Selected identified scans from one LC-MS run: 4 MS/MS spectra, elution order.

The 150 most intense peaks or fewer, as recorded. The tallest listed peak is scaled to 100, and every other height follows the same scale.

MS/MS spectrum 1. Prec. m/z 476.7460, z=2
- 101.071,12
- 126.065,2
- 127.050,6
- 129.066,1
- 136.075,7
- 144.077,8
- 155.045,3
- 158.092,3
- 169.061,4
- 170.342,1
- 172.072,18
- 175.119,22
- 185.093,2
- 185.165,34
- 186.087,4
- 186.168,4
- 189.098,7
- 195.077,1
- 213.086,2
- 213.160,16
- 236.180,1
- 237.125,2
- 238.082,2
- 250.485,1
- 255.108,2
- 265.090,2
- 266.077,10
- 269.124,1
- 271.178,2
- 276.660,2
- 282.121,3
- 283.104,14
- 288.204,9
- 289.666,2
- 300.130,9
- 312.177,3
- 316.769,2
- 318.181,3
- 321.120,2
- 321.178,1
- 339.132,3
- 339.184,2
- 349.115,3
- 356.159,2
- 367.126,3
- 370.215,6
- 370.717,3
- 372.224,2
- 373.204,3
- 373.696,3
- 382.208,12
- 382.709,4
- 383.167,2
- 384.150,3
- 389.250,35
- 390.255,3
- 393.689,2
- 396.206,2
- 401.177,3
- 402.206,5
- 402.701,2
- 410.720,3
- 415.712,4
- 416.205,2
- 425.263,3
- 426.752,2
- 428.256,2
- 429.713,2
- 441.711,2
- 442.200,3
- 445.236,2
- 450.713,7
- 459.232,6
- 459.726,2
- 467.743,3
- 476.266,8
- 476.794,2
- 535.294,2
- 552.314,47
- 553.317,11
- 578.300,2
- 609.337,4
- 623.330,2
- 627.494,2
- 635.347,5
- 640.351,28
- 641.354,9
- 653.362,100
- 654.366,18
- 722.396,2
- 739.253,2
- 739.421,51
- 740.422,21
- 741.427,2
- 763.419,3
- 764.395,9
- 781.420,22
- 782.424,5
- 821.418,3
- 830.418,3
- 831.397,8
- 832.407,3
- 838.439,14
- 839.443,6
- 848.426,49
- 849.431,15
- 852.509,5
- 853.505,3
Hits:
1. NGQTYTIR (prob. 0.99)
Precursor error: +0.1 ppm
Neutral mass: 951.477 Da
Fragment assignments:
- immonium Q, 101.071
- immonium Y, 136.075
- a_2, 144.077
- b_2-NH3, 155.045
- y_1-NH3, 158.092
- b_2, 172.072
- y_1, 175.119
- int GQ, 186.087
- y_2-NH3, 271.178
- y_4 2+, 276.660
- b_3-H2O, 282.121
- b_3-NH3, 283.104
- y_2, 288.204
- b_3, 300.130
- y_5-H2O 2+, 318.181
- y_3-NH3, 372.224
- y_6-H2O 2+, 382.208
- y_6-H2O 2+ iso1, 382.709
- b_4-H2O, 383.167
- b_4-NH3, 384.150
- y_3, 389.250
- y_3 iso1, 390.255
- b_4, 401.177
- y_7-H2O 2+, 410.720
- precursor-H2O 2+, 467.743
- y_4, 552.314
- y_5-H2O, 635.347
- y_5, 653.362
- y_5 iso1, 654.366
- y_6-NH3, 764.395
- y_6, 781.420
- y_6 iso1, 782.424
- y_7-NH3, 821.418
- y_7, 838.439
- y_7 iso1, 839.443
Looks chimeric with: VIVSQLHR, charge 2, m/z 476.29; its peaks: b_2 213.160, y_2 312.177, y_3 425.263, y_4 553.317, y_5 640.351, y_6 739.421, y_7 852.509

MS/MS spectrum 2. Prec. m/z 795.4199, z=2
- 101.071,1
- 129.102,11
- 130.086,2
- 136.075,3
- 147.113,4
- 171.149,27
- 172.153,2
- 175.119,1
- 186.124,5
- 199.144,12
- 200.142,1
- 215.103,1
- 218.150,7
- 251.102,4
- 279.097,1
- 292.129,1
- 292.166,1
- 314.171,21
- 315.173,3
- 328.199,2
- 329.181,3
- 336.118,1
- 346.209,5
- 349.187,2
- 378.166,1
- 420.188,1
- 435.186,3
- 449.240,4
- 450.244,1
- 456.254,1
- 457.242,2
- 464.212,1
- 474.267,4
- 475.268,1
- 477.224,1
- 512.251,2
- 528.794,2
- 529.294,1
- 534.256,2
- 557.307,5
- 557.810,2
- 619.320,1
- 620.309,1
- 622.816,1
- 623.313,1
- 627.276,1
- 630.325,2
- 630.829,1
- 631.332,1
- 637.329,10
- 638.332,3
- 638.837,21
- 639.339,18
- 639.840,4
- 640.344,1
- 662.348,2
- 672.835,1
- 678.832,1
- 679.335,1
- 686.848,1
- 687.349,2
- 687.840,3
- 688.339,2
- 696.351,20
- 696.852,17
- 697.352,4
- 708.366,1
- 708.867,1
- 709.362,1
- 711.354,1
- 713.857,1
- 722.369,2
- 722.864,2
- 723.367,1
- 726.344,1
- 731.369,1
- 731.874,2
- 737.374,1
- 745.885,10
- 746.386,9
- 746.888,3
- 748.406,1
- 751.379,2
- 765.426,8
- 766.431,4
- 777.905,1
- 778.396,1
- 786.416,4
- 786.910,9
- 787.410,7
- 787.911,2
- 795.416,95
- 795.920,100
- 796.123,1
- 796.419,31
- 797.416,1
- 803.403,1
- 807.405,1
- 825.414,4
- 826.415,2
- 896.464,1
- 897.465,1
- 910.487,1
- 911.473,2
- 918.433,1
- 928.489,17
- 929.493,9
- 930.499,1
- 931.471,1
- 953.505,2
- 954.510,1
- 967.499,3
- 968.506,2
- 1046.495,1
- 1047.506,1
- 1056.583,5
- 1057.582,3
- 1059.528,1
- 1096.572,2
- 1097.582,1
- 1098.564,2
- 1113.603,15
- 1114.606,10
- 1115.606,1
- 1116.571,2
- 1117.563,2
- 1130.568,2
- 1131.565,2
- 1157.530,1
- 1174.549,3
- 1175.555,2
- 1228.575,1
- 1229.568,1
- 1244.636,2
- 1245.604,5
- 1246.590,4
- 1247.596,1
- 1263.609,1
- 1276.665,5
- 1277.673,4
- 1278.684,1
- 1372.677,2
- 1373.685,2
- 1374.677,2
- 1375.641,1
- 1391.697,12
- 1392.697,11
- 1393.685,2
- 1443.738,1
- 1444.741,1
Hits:
1. VVDYGKYKYQQAK (prob. 0.99)
Precursor error: +0.2 ppm
Neutral mass: 1588.825 Da
Fragment assignments:
- immonium Q, 101.071
- y_1-H2O, 129.102
- y_1-NH3, 130.086
- immonium Y, 136.075
- y_1, 147.113
- a_2, 171.149
- a_2 iso1, 172.153
- int GK, 186.124
- b_2, 199.144
- int VD, 215.103
- y_2, 218.150
- int DY-CO, 251.102
- int DY, 279.097
- int YQ, 292.129
- int KY, 292.166
- b_3, 314.171
- b_3 iso1, 315.173
- y_3-H2O, 328.199
- y_3-NH3, 329.181
- int DYG, 336.118
- y_3, 346.209
- int YGK, 349.187
- int VDY, 378.166
- int YQQ, 420.188
- int VDYG, 435.186
- y_4-H2O, 456.254
- y_4-NH3, 457.242
- int DYGK, 464.212
- y_4, 474.267
- y_4 iso1, 475.268
- int YGKY, 512.251
- y_8 2+, 528.794
- y_8 2+ iso1, 529.294
- b_5, 534.256
- y_9 2+, 557.307
- y_9 2+ iso1, 557.810
- y_5-NH3, 620.309
- b_10 2+, 622.816
- b_10 2+ iso1, 623.313
- y_10-NH3 2+, 630.325
- y_10-NH3 2+ iso1, 630.829
- y_10-NH3 2+ iso2, 631.332
- y_5, 637.329
- y_5 iso1, 638.332
- y_10 2+, 638.837
- y_10 2+ iso1, 639.339
- y_10 2+ iso2, 639.840
- y_10 2+ iso3, 640.344
- b_6, 662.348
- b_11 2+, 686.848
- y_11-H2O 2+, 687.349
- y_11-NH3 2+, 687.840
- y_11-NH3 2+ iso1, 688.339
- y_11 2+, 696.351
- y_11 2+ iso1, 696.852
- y_11 2+ iso2, 697.352
- b_12-NH3 2+, 713.857
- b_12 2+, 722.369
- b_12 2+ iso1, 722.864
- b_12 2+ iso2, 723.367
- y_12-NH3 2+, 737.374
- y_12 2+, 745.885
- y_12 2+ iso1, 746.386
- y_12 2+ iso2, 746.888
- y_6, 765.426
- y_6 iso1, 766.431
- precursor-H2O 2+, 786.416
- precursor-NH3 2+, 786.910
- precursor-NH3 2+ iso1, 787.410
- precursor-NH3 2+ iso2, 787.911
- precursor 2+, 795.416
- precursor 2+ iso1, 795.920
- precursor 2+ iso2, 796.419
- a_7, 797.416
- b_7-H2O, 807.405
- b_7, 825.414
- b_7 iso1, 826.415
- y_7, 928.489
- y_7 iso1, 929.493
- y_7 iso2, 930.499
- b_8, 953.505
- b_8 iso1, 954.510
- y_8, 1056.583
- y_8 iso1, 1057.582
- y_9-NH3, 1096.572
- y_9-NH3 iso1, 1097.582
- b_9-H2O, 1098.564
- y_9, 1113.603
- y_9 iso1, 1114.606
- y_9 iso2, 1115.606
- b_9, 1116.571
- b_10, 1244.636
- y_10, 1276.665
- y_10 iso1, 1277.673
- y_10 iso2, 1278.684
- b_11, 1372.677
- y_11-H2O, 1373.685
- y_11-H2O iso1, 1374.677
- y_11, 1391.697
- y_11 iso1, 1392.697
- b_12, 1443.738
- b_12 iso1, 1444.741

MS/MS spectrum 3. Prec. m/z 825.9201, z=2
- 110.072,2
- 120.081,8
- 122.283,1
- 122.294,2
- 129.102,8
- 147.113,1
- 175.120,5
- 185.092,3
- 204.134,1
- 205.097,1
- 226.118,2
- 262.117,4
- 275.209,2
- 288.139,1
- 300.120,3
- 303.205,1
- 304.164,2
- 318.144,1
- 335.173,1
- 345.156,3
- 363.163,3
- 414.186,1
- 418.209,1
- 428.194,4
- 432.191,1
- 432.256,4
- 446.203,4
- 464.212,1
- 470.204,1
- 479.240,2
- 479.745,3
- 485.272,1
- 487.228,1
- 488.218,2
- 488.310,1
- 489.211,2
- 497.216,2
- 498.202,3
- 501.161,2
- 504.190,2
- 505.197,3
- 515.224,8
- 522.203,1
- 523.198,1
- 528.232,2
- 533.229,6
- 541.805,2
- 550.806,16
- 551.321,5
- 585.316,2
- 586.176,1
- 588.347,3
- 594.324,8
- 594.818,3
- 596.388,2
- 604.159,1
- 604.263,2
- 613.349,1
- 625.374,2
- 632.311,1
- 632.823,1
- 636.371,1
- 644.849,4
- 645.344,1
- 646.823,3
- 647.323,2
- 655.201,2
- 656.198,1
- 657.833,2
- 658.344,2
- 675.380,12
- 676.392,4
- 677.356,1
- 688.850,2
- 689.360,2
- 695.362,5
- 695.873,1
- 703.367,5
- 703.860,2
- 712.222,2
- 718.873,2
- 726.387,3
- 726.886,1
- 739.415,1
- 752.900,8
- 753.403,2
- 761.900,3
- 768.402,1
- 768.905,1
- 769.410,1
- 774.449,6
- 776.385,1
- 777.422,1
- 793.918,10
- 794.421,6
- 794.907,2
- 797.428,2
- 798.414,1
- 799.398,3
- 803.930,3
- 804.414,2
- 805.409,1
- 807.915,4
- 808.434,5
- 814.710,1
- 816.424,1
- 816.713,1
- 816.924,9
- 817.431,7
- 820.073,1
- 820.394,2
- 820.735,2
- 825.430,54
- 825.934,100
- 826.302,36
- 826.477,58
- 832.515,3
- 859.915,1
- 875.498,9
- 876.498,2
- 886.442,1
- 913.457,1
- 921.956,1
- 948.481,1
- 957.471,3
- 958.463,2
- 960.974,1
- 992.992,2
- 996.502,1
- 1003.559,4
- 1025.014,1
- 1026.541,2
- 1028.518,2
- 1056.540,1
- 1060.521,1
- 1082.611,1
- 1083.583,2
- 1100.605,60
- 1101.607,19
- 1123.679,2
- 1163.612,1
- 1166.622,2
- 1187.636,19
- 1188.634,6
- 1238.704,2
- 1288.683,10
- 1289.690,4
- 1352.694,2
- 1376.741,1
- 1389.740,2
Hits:
1. GGFTTSPQTVSGVKER (prob. 0.90)
Precursor error: -7.1 ppm
Neutral mass: 1649.826 Da
Fragment assignments:
- immonium F, 120.081
- y_1, 175.120
- int SP, 185.092
- int GF, 205.097
- int PQ, 226.118
- b_3, 262.117
- y_2, 304.164
- a_4, 335.173
- b_4-H2O, 345.156
- b_4, 363.163
- y_3, 432.256
- b_5-H2O, 446.203
- b_5, 464.212
- b_6-H2O, 533.229
- y_10-H2O 2+, 541.805
- y_10 2+, 550.806
- y_11-H2O 2+, 585.316
- y_5, 588.347
- y_11 2+, 594.324
- y_12 2+, 644.849
- y_6-NH3, 658.344
- y_6, 675.380
- y_13 2+, 695.362
- y_7, 774.449
- y_15 2+, 797.428
- precursor-H2O 2+, 816.924
- precursor-H2O 2+ iso1, 817.431
- y_8, 875.498
- y_8 iso1, 876.498
- b_10-H2O, 958.463
- y_9, 1003.559
- y_10-H2O, 1082.611
- y_10-NH3, 1083.583
- y_10, 1100.605
- y_10 iso1, 1101.607
- y_11, 1187.636
- y_11 iso1, 1188.634
- y_12, 1288.683
- y_12 iso1, 1289.690
- y_13, 1389.740

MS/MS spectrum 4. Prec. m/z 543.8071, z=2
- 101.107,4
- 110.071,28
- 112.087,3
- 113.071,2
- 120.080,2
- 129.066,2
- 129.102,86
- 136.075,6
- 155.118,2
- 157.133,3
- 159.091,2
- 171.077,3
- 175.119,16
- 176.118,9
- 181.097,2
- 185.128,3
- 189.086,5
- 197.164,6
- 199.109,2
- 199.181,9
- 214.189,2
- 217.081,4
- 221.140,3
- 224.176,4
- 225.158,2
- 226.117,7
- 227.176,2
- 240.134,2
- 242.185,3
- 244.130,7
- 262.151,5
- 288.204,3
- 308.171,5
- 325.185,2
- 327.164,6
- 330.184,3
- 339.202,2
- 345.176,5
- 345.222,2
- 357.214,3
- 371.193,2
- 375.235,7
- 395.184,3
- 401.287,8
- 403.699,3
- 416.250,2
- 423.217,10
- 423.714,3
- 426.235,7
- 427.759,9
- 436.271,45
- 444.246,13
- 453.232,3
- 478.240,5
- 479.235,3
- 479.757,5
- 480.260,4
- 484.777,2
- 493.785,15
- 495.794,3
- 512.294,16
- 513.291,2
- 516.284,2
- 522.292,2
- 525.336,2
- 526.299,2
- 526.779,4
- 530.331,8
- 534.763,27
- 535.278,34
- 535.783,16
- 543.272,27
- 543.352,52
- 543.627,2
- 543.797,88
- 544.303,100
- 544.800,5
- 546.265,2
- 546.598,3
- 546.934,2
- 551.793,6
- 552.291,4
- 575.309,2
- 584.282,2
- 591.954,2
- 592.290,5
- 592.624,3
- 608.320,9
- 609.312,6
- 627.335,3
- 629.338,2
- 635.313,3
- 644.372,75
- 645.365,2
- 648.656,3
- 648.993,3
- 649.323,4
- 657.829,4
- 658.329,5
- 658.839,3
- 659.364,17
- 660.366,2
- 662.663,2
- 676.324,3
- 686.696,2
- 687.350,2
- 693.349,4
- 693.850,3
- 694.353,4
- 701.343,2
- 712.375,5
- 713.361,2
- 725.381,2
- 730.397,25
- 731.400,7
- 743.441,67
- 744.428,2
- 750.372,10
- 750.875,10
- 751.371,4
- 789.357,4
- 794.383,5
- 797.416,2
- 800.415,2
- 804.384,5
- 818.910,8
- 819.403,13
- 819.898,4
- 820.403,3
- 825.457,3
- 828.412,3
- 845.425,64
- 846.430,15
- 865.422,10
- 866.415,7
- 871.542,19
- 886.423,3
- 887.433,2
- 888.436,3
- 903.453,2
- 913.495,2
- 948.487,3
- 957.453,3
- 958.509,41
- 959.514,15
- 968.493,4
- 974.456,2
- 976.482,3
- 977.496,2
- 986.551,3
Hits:
1. KLDAFHISR (prob. 0.99)
Precursor error: +1.4 ppm
Neutral mass: 1085.600 Da
Fragment assignments:
- a_1, 101.107
- immonium H, 110.071
- immonium R-NH3, 112.087
- immonium F, 120.080
- y_1, 175.119
- a_2, 214.189
- b_2-H2O, 224.176
- b_2-NH3, 225.158
- b_2, 242.185
- y_2, 262.151
- y_5 2+, 330.184
- b_3-H2O, 339.202
- b_3, 357.214
- y_3, 375.235
- y_7 2+, 423.217
- y_8 2+, 479.757
- y_8 2+ iso1, 480.260
- y_4, 512.294
- y_5, 659.364
- y_5 iso1, 660.366
- b_6, 712.375
- y_6, 730.397
- y_6 iso1, 731.400
- b_7, 825.457
- y_7, 845.425
- y_7 iso1, 846.430
- y_8, 958.509
- y_8 iso1, 959.514
Looks chimeric with: TDKVNELLR, charge 2, m/z 544.31; its peaks: b_2 217.081, y_2 288.204, b_3 345.176, y_3 401.287, b_4 444.246, y_4 530.331, y_5 644.372, y_6 743.441, b_7 800.415, b_8 913.495

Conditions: Taxon: Akkermansia muciniphila ATCC BAA-835. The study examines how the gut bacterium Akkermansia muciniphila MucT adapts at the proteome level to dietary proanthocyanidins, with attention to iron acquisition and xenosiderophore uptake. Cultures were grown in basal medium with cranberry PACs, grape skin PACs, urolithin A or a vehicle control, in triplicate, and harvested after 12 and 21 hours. Conditions of this sample: strain: MucT (ATCC BAA-835); material: cells; medium: basal medium; treatment: vehicle control; time: 21 h. Peptides were generated by digestion with trypsin. Measured on Orbitrap Exploris 480 (HCD).